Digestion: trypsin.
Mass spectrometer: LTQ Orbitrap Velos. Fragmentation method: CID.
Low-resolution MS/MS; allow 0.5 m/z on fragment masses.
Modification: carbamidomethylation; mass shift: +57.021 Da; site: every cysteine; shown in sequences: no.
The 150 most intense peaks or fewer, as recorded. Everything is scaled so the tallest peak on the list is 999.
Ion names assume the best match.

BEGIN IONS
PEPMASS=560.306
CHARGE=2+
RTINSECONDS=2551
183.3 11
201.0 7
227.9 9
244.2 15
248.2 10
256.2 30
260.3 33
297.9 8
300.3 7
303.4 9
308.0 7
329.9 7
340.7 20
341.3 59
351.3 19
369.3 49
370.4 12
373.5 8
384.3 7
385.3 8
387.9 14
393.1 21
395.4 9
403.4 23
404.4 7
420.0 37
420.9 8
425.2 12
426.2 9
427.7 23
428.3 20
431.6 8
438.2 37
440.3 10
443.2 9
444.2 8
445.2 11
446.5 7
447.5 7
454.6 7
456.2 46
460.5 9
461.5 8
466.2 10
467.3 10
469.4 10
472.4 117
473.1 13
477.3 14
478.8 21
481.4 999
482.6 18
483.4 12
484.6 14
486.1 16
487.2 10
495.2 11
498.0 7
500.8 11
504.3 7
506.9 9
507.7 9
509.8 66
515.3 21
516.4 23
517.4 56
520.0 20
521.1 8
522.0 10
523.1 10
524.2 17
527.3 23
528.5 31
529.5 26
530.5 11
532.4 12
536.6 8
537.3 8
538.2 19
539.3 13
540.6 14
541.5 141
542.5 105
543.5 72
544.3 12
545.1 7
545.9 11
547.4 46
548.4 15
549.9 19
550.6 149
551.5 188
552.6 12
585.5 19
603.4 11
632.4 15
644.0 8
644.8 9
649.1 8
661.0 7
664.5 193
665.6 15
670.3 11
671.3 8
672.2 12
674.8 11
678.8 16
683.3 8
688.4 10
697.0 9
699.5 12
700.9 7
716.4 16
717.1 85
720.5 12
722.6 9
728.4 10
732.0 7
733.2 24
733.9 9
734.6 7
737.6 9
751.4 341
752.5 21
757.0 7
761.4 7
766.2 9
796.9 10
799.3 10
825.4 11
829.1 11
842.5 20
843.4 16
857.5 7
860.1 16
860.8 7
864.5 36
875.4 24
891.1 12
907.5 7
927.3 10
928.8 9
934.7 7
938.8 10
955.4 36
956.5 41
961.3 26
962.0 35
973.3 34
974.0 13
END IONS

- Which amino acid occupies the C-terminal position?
  Lysine [K].

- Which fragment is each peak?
  260.3 → y2 +LK
403.4 → y3 +E[Methyl]
517.4 → y4 +N
664.5 → y5 +F
751.4 → y6 +S
864.5 → y7 +L
481.4 → y8^2+ +P
509.8 → y9^2+ +G
256.2 → b3 +TGP
369.3 → b4 +L
456.2 → b5 +S
472.4 → y8-H2O^2+
438.2 → b5-H2O
842.5 → b8-H2O
955.4 → b9-H2O
956.5 → b9-NH3
341.3 → a4
428.3 → a5
551.5 → p-H2O^2+
370.4 → b4 isotope
404.4 → y3 isotope
665.6 → y5 isotope
752.5 → y6 isotope

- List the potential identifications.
  1. TGPLSFNE[Methyl]LK - 90%

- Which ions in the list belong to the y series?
  y2, y3, y4, y5, y6, y7, y8 and y9.

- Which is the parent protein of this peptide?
  carbonic anhydrase (BN1723_000503, A0A0G4M5T2), residues 1385 to 1394 (other genes whose proteins hold it: 7).

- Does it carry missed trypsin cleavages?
  No.

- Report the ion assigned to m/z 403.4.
  m/z 403.4 = y3; the last 3 residues (ELK), charge 1+.